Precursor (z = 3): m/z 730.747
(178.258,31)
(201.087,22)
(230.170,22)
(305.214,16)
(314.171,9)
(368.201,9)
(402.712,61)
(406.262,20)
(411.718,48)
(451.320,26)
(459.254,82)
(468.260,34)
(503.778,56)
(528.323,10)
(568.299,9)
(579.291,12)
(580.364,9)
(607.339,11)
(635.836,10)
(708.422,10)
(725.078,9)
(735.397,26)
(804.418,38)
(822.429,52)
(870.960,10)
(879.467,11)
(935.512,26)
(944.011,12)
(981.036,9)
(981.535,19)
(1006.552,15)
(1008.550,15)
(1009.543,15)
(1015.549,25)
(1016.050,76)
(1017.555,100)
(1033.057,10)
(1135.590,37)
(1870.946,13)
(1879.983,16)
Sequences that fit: unknown

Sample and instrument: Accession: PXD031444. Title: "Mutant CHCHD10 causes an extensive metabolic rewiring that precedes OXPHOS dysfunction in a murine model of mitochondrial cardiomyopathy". Sampled organism(s): Mus musculus. Experimental condition: material: heart. Cleavage enzyme: trypsin. Spectra from Orbitrap Fusion Lumos, fragmentation method HCD.